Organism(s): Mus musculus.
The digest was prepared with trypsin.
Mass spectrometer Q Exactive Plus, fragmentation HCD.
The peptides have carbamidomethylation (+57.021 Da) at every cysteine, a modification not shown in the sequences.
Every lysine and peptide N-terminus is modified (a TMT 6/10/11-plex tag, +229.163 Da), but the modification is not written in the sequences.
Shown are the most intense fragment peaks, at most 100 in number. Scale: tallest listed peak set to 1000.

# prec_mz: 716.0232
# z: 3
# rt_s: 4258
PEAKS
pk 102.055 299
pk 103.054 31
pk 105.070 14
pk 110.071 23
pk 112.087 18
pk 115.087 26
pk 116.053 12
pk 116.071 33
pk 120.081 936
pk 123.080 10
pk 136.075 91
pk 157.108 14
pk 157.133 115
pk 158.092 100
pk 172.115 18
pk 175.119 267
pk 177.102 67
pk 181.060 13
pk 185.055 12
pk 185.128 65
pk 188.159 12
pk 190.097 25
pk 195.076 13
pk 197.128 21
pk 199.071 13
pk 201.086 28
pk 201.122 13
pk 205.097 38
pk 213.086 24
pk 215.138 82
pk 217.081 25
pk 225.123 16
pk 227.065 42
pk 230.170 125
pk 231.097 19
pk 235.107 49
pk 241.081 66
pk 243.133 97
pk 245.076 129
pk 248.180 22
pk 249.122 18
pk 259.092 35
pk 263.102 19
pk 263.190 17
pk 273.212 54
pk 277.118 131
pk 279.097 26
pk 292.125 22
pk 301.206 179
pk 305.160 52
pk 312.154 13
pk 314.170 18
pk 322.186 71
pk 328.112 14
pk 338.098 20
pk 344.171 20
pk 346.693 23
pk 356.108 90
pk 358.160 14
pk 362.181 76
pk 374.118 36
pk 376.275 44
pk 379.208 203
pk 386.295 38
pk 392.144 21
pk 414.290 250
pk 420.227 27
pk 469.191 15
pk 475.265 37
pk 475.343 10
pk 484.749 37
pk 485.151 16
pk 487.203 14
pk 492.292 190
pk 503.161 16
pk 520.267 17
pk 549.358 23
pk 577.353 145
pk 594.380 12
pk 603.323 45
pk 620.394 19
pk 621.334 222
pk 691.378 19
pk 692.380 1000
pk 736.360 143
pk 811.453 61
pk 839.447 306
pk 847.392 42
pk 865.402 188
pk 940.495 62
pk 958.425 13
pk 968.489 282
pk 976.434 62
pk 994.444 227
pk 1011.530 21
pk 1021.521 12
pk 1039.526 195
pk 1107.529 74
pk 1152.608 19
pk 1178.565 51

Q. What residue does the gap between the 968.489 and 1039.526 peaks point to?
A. The residue mass of alanine (A) is 71.037, which matches the gap of 71.037.

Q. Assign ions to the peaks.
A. 102.06 is imm. E, 112.09 is imm. R-17, 120.08 is imm. F, 136.08 is imm. Y, 157.11 is y1-18, 157.13 is int AL-28, 158.09 is y1-17, 175.12 is y1, 177.10 is int GF-28, 185.13 is int AL, 201.09 is int EA, 205.10 is int GF, 215.14 is int LE-28, 217.08 is int ED-28, 225.12 is int LE-18, 227.07 is int ED-18, 230.17 is tag ion, 231.10 is int EE-28, 235.11 is int DF-28, 241.08 is int EE-18, 243.13 is int LE, 245.08 is int ED, 249.12 is int FE-28, 259.09 is int EE, 263.10 is int DF, 273.21 is a1, 277.12 is int FE, 279.10 is int YD, 301.21 is b1, 305.16 is y2-17, 314.17 is int EAL, 322.19 is y2, 356.11 is int EED-18, 358.16 is int DEL, 362.18 is y3-17, 374.12 is int EED, 379.21 is y3, 386.30 is a2, 392.14 is int DFE, 414.29 is b2, 475.27 is y4-17, 487.20 is int LEED, 492.29 is y4, 503.16 is int EEDE, 549.36 is a3, 577.35 is b3, 603.32 is y5-18, 621.33 is y5, 692.38 is b4, 736.36 is y6, 811.45 is a5, 839.45 is b5, 847.39 is y7-18, 865.40 is y7, 940.50 is a6, 968.49 is b6, 976.43 is y8-18, 994.44 is y8, 1011.53 is a7, 1021.52 is b7-18, 1039.53 is b7, 1107.53 is y9, 1152.61 is b8, 1178.57 is y10

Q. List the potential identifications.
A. ALYDFEALEEDELGFR
Estimated confidence: confident
Lower-ranked matches: -

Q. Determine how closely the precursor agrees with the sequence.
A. From the calculated m/z, 716.0229, an error of +0.4 ppm follows.

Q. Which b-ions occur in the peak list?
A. b1, b2, b3, b4, b5, b6, b7 and b8.